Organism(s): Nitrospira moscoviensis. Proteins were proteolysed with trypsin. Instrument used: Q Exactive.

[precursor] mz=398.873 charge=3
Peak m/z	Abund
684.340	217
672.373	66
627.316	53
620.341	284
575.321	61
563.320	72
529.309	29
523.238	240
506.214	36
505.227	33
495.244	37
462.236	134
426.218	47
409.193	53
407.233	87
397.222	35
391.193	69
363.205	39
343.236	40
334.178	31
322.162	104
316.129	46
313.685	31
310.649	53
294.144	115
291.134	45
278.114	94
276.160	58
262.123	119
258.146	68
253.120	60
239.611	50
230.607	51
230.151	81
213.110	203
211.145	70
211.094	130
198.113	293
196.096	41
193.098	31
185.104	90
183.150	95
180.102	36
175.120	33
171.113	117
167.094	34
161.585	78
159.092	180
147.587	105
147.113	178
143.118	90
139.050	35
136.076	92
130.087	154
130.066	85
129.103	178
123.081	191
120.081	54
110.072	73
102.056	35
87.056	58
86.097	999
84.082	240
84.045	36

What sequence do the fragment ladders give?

Since the precursor at m/z 398.873 has charge 3+, its neutral mass is 1193.597 Da.

y series from the C-terminal end, starting value H2O + H+ (19.018):
y1 147.113: +128.095 = K
y3 462.236: +315.123 = maybe E + W; order not shown
y4 575.321: +113.085 = L/I
y5 672.373: +97.052 = P
From: last y ion; to: whole peptide (MH+); difference: 522.23 = a stretch that the mass alone does not identify

b-ion ladder, read starting at the N-terminus, from a single proton (1.007):
b ion 185.104: +184.097 = maybe P + S; order not shown
b ion 322.162: +137.058 = H
b ion 409.193: +87.031 = S
b ion 523.238: +114.045 = N

What the steps support is {184.097}HSNPL{315.123}K; they leave the rest open. Any L could be I.

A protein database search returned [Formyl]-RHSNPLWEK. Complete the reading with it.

[Formyl]-R accounts for the 184.097 gap (calc. 184.096).
WE accounts for the 315.123 gap (calc. 315.122).
The whole peptide comes to 1193.594 Da, against 1193.597 measured.

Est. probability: 0.90
Peak assignments: 84.05 (immonium E-H2O) | 84.08 (immonium K-NH3) | 86.10 (immonium L/I) | 87.06 (immonium N) | 102.06 (immonium E) | 110.07 (immonium H) | 129.10 (y1-H2O) | 130.09 (y1-NH3) | 147.11 (y1) | 159.09 (immonium W) | 161.59 (b2²⁺) | 183.15 (PL-CO internal) | 185.10 (b1) | 196.10 (b3-H2O²⁺) | 211.15 (PL internal) | 253.12 (b4-H2O²⁺) | 258.15 (y2-H2O) | 262.12 (b4²⁺) | 310.65 (b5²⁺) | 316.13 (WE internal) | 322.16 (b2) | 397.22 (PLW internal) | 409.19 (b3) | 462.24 (y3) | 495.24 (a4) | 505.23 (b4-H2O) | 506.21 (b4-NH3) | 523.24 (b4) | 575.32 (y4) | 672.37 (y5)